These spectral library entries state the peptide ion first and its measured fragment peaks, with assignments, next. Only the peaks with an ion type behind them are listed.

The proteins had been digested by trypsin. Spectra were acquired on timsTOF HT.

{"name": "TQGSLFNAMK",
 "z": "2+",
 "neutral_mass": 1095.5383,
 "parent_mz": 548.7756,
 "ions": {"230.115": [0.032, "b2"], "349.190": [0.024, "y3"], "463.236": [0.142, "y4"], "489.249": [0.102, "y9-H2O^2"], "498.249": [0.033, "y9^2"], "539.770": [0.091, "parent-H2O^2"], "610.304": [0.218, "y5"], "723.390": [0.070, "y6"], "810.421": [0.136, "y7"], "867.439": [1.000, "y8"], "977.488": [0.190, "y9-H2O"], "978.468": [0.117, "y9-NH3"], "995.504": [0.021, "y9"], "1096.551": [0.044, "parent"]}}
Probability correct: 0.99

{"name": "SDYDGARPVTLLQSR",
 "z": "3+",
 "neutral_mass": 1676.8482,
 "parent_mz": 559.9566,
 "ions": {"366.132": [0.014, "b3"], "390.211": [0.019, "y3"], "463.146": [0.013, "b4-H2O"], "481.154": [0.013, "b4"], "503.297": [0.058, "y4"], "535.324": [0.026, "y9^2"], "554.283": [0.014, "parent-NH3^3"], "616.383": [0.028, "y5"], "648.366": [0.018, "y12-NH3^2"], "717.422": [0.032, "y6"], "729.894": [0.012, "y13-NH3^2"], "765.321": [0.036, "b7"], "786.917": [0.023, "y14-H2O^2"], "913.556": [0.017, "y8"], "1044.484": [0.013, "b10-H2O"], "1052.629": [0.022, "y9-NH3"], "1062.476": [0.013, "b10"], "1179.687": [0.016, "y11-H2O"], "1197.711": [0.488, "y11"], "1312.737": [0.847, "y12"], "1457.788": [0.021, "y13-H2O"], "1458.777": [0.026, "y13-NH3"], "1475.803": [1.000, "y13"], "1590.828": [0.210, "y14"], "1677.865": [0.033, "parent"]}}
Probability correct: 0.99

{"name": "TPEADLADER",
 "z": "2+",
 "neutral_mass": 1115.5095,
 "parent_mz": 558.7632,
 "ions": {"490.231": [0.236, "y4"], "508.240": [0.861, "y9^2"], "549.756": [0.316, "parent-H2O^2"], "597.294": [0.226, "internal-PEADLA"], "718.342": [0.691, "y6"], "789.372": [1.000, "y7"], "813.362": [0.330, "b8"], "918.422": [0.927, "y8"], "1116.520": [0.677, "parent"]}}
Probability correct: 0.99

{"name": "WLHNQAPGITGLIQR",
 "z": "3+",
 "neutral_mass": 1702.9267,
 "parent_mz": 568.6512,
 "ions": {"416.263": [0.182, "y3"], "444.209": [0.059, "b8-NH3^2"], "452.719": [0.062, "b8^2"], "509.270": [0.194, "b9^2"], "529.350": [0.104, "y4"], "551.276": [0.223, "b4"], "559.788": [0.088, "b10^2"], "586.368": [0.837, "y5"], "679.333": [0.125, "b5"], "687.414": [1.000, "y6"], "722.371": [0.145, "a6"], "733.353": [0.101, "b6-NH3"], "750.370": [0.719, "b6"], "800.505": [0.073, "y7"], "839.517": [0.070, "y8-H2O"], "857.524": [0.310, "y8"], "904.443": [0.328, "b8"], "954.572": [0.495, "y9"], "1017.527": [0.188, "b9"]}}
Probability correct: 0.99

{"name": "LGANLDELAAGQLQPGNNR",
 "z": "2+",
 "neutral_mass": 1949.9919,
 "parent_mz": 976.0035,
 "ions": {"469.277": [0.017, "b5"], "557.282": [0.251, "y5"], "685.335": [0.048, "y6"], "685.348": [0.021, "a7"], "713.348": [0.021, "b7"], "798.415": [0.013, "y7"], "798.431": [0.020, "a8"], "808.407": [0.013, "b8-H2O"], "826.429": [0.035, "b8"], "855.421": [0.014, "y16^2"], "897.466": [0.013, "b9"], "926.479": [0.013, "y8"], "950.509": [0.010, "b10-H2O"], "951.474": [0.020, "b10-NH3"], "968.512": [0.011, "b10"], "983.496": [0.036, "y9"], "1054.540": [0.054, "y10"], "1125.568": [0.016, "y11"], "1394.712": [0.023, "b14"], "1951.005": [1.000, "parent"]}}
Probability correct: 0.99

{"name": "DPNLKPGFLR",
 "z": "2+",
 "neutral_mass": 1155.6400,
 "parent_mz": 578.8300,
 "ions": {"412.221": [0.074, "a4"], "440.213": [0.133, "b4"], "472.784": [0.081, "y8^2"], "512.798": [0.052, "y9-NH3^2"], "570.309": [0.061, "parent-NH3^2"], "572.325": [0.053, "y5-NH3"], "589.345": [0.659, "y5"], "717.438": [0.231, "y6"], "830.526": [0.058, "y7"], "944.575": [0.099, "y8"], "1041.622": [0.802, "y9"], "1156.652": [1.000, "parent"]}}
Probability correct: 0.99